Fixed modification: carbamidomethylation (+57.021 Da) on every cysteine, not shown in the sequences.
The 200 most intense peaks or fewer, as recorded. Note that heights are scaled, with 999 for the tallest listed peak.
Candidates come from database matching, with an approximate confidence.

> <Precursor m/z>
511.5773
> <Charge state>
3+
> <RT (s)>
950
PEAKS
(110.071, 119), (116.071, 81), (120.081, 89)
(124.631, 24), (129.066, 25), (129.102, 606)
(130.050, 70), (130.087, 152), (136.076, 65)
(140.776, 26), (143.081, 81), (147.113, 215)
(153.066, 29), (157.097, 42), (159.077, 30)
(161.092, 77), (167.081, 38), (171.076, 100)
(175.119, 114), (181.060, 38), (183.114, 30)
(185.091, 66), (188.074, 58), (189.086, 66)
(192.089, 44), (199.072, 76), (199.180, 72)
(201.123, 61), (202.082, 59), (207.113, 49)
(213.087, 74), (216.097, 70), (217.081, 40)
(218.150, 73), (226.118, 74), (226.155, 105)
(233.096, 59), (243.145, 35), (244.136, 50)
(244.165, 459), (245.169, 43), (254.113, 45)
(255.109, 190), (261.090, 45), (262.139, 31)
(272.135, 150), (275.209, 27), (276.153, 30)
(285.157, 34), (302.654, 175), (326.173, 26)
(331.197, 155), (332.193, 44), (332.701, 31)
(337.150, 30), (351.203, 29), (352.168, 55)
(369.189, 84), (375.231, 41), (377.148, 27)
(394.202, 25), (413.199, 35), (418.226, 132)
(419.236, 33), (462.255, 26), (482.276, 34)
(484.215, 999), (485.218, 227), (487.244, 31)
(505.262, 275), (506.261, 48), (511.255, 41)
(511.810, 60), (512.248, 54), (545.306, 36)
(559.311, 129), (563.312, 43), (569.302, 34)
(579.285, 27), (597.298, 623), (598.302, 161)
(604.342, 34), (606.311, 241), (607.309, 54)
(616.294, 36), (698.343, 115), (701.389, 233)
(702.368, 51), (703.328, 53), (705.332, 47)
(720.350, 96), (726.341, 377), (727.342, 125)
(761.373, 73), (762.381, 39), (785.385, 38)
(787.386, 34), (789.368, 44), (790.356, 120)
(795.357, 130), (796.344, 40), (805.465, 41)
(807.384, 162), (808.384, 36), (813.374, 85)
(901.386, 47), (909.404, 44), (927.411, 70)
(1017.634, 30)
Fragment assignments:
  129.102 y1-H2O
  130.087 y1-NH3
  147.113 y1
  157.097 y3-H2O++
  161.092 internal TS-CO
  167.081 internal SP-H2O
  171.076 internal TS-H2O
  185.091 internal SP
  189.086 internal TS
  199.072 internal ES-H2O
  202.082 internal SN
  213.087 internal PD
  216.097 internal NT
  217.081 internal ES
  226.155 y2-H2O
  244.165 y2
  245.169 y2 13C
  255.109 b2-NH3
  272.135 b2
  326.173 internal PDL
  331.197 y3
  369.189 b3
  418.226 y4
  484.215 b4
  485.218 b4 13C
  505.262 y5
  506.261 y5 13C
  569.302 a5
  579.285 b5-H2O
  597.298 b5
  598.302 b5 13C
  606.311 y6
  607.309 y6 13C
  698.343 a6
  703.328 y7-NH3
  720.350 y7
  726.341 b6
  727.342 b6 13C
  789.368 y8-H2O
  790.356 y8-NH3
  795.357 b7-H2O
  796.344 b7-NH3
  807.384 y8
  808.384 y8 13C
  813.374 b7
  909.404 b8-H2O
  927.411 b8
Interpretation: DRPDLESNTSSSPK - high
Intensity explained: 69%; Bond coverage: 12 of 13; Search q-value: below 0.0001; Source protein: Expressed conserved protein (EmuJ_000234400, A0A087W1Y3); Location: 205-218; Organism: Echinococcus multilocularis; Order not shown by the fragments: D1-R2

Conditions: The sample analysed here came from Echinococcus multilocularis. Sample conditions: material: metacestode vesicle tissue; method: nanoLC C18, Q Exactive, data-dependent label-free. Proteins were proteolysed with trypsin. Fragmented by HCD.